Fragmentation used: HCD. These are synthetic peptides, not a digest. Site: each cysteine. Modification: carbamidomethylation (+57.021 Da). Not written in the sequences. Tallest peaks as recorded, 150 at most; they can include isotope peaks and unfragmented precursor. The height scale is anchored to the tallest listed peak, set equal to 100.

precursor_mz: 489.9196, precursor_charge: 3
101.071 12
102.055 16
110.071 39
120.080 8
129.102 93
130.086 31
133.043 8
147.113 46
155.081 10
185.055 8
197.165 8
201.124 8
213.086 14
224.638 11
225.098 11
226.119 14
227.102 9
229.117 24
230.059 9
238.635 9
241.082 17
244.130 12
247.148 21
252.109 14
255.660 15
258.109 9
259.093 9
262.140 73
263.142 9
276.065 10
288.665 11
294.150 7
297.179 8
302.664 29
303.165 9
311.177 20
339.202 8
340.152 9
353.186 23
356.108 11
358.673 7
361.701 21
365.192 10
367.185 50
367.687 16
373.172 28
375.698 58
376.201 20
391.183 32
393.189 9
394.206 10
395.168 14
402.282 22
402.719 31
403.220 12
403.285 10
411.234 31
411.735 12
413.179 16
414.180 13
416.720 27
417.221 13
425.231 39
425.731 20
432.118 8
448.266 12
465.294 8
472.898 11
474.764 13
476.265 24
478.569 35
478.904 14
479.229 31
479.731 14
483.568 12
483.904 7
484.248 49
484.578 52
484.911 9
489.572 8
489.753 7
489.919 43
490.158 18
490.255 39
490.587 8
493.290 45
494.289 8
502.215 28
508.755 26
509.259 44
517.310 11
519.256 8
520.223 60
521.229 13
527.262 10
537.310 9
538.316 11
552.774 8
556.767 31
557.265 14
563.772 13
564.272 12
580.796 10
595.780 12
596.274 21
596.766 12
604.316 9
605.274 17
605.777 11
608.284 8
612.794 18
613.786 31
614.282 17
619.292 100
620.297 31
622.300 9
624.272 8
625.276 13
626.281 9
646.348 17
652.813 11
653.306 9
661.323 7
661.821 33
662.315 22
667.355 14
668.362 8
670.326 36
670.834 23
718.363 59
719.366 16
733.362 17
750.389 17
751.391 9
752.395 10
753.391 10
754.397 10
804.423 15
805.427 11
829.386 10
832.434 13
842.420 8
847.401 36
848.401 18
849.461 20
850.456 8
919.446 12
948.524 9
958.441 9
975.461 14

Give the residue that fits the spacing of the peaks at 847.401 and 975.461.
Gap: 128.060 | Match: glutamine (Q) | Residue mass: 128.059

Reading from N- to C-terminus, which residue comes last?
K, lysine.

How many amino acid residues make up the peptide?
Residue count: 12.

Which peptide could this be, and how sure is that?
KLNHQEVVEEDK (very strong, 99%)

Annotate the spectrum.
619.292 y(5) | 129.102 y(1)-H2O | 262.140 y(2) | 520.223 y(4) | 718.363 y(6) | 375.698 b(6)(2+) | 484.578 precursor-NH3(3+) M+1 | 367.185 b(6)-NH3(2+) | 484.248 precursor-NH3(3+) | 147.113 y(1) | 493.290 b(4) | 489.919 precursor(3+) | 490.255 precursor(3+) M+1 | 425.231 b(7)(2+) | 110.071 imm. H | 847.401 y(7) | 670.326 y(11)(2+) | 661.821 y(11)-NH3(2+) | 391.183 y(3) | 479.229 y(8)-H2O(2+) | 620.297 y(5) M+1 | 613.786 y(10)(2+) | 130.086 y(1)-NH3 | 556.767 y(9)(2+) | 302.664 b(5)-NH3(2+) | 373.172 y(3)-H2O | 502.215 y(4)-H2O | 416.720 b(7)-NH3(2+) | 229.117 int(EV) | 476.265 b(4)-NH3 | 247.148 b(4)(2+) | 311.177 b(5)(2+) | 425.731 b(7)(2+) M+1 | 376.201 b(6)(2+) M+1 | 849.461 b(7) | 848.401 y(7) M+1 | 750.389 b(6) | 614.282 y(10)(2+) M+1 | 241.082 int(EE-H2O) | 605.274 y(10)-NH3(2+) | 733.362 b(6)-NH3 | 719.366 y(6) M+1 | 102.055 imm. E | 367.687 b(6)-NH3(2+) M+1 | 975.461 y(8) | 479.731 y(8)-H2O(2+) M+1 | 252.109 int(NH) | 395.168 int(HQE) | 557.265 y(9)(2+) M+1 | 474.764 b(8)(2+) | 417.221 b(7)-NH3(2+) M+1 | 521.229 y(4) M+1 | 832.434 b(7)-NH3 | 101.071 imm. Q | 244.130 y(2)-H2O | 605.777 y(10)-NH3(2+) M+1 | 652.813 b(11)-NH3(2+) | 829.386 y(7)-H2O | 365.192 int(LNH) | 958.441 y(8)-NH3 | 263.142 y(2) M+1 | 751.391 b(6) M+1 | 238.635 b(4)-NH3(2+) | 484.911 precursor-NH3(3+) M+2 | 948.524 b(8) | 259.093 int(EE) | 303.165 b(5)-NH3(2+) M+1 | 258.109 int(QE) | 604.316 b(5)-NH3 | 201.124 int(EV-CO) | 339.202 b(3)-NH3 | 465.294 a(4) | 490.587 precursor(3+) M+2 | 494.289 b(4) M+1 | 850.456 b(7) M+1 | 661.323 b(11)(2+)
Looks chimeric with: HSSTPNSSEFSRK, charge 3, m/z 488.57; its peaks: 225.098 b(2) | 413.179 b(4) | 537.310 y(4) | 624.272 b(6) | 753.391 y(6)